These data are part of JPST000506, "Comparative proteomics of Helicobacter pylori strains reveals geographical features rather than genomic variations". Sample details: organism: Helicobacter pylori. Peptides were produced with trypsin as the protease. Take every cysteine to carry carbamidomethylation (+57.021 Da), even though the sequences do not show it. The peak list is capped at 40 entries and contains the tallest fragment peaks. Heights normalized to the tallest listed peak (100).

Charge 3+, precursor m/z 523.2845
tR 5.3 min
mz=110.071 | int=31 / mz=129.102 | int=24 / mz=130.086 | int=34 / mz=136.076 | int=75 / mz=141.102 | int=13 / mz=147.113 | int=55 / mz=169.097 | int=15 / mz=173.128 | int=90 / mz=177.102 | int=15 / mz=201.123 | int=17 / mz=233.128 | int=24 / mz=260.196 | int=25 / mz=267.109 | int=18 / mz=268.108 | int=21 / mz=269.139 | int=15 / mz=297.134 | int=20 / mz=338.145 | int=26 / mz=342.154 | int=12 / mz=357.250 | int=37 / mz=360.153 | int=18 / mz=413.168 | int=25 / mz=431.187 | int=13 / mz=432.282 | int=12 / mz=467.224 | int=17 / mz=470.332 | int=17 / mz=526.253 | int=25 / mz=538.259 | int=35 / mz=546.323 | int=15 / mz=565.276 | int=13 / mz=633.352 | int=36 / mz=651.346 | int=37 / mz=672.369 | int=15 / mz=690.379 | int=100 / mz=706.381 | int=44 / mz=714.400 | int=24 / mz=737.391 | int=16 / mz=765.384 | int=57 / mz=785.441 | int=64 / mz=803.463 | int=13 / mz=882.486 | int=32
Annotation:
mz,ion
147.11,y1
260.20,y2
432.28,y4
546.32,y5
633.35,y6
690.38,y7
803.46,y8
201.12,b2
467.22,b4
538.26,b5
651.35,b6
765.38,b7
129.10,y1-H2O
130.09,y1-NH3
672.37,y7-H2O
785.44,y8-H2O
173.13,a2
737.39,a7
267.11,internal EH
338.15,internal EHA
360.15,internal GSNT
110.07,H immonium
First choice: SIEHALNLGSNTAIK, 99%
Chemical formula: C67H114N20O23; Precursor mass error: -3.1 ppm; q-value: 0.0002; From protein: 7-cyano-7-deazaguanine synthase (queC, O25356); Protein positions: 143-157; Measured neutral mass: 1566.832 Da; Order not shown by the fragments: S1-I2, E3-H4, T12-A13
Probably mixed in: YPAEDLPIK (2+, m/z 523.28): y3 357.25, y4 470.33, y6 714.40, y8 882.49